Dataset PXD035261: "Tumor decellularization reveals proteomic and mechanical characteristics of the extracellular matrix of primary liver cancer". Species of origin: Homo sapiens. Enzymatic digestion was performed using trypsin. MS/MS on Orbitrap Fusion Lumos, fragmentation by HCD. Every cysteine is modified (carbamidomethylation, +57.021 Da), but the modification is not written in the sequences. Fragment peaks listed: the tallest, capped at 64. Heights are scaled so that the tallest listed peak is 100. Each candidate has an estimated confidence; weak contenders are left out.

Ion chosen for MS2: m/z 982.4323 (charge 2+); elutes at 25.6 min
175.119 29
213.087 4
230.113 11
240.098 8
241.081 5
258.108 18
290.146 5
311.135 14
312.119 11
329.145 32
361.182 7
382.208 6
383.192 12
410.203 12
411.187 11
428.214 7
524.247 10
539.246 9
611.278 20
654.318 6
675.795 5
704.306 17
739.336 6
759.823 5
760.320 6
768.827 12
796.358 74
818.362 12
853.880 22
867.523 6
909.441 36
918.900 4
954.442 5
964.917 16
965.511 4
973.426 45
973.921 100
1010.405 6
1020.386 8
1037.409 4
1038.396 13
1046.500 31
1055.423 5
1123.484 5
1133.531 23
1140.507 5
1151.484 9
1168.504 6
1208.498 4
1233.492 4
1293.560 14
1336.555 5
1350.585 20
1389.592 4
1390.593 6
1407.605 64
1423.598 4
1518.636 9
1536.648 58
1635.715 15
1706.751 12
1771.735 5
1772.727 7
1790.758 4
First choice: QEAVEGGCSHLGQSYADR (99%)
Modifications: only the fixed ones
Theoretical neutral mass: 1962.8490 Da
Precursor error: +0.5 ppm
Backbone bonds with an ion: 16 of 17
Organism: Homo sapiens
Termini: one end was not made by the enzyme
Labelled peaks: 175.119 y1; 290.146 y2; 361.182 y3; 524.247 y4; 611.278 y5; 739.336 y6; 796.358 y7; 909.441 y8; 1046.500 y9; 1133.531 y10; 1293.560 y11; 1350.585 y12; 675.795 y12²⁺; 1407.605 y13; 704.306 y13²⁺; 1536.648 y14; 768.827 y14²⁺; 1635.715 y15; 818.362 y15²⁺; 1706.751 y16; 853.880 y16²⁺; 258.108 b2; 329.145 b3; 428.214 b4; 1055.423 b10; 1168.504 b11; 1389.592 y13-H2O; 1518.636 y14-H2O; 759.823 y14-H2O²⁺; 760.320 y14-NH3²⁺; 240.098 b2-H2O; 241.081 b2-NH3; 311.135 b3-H2O; 312.119 b3-NH3; 410.203 b4-H2O; 411.187 b4-NH3; 539.246 b5-H2O; 1037.409 b10-H2O; 1038.396 b10-NH3; 1151.484 b11-NH3; 1208.498 b12-NH3; 1336.555 b13-NH3; 1423.598 b14-NH3; 1771.735 b17-H2O; 1772.727 b17-NH3; 230.113 a2; 1140.507 a11; 973.426 prec-H2O²⁺; 973.921 prec-NH3²⁺; 1390.593 y13-H2O+i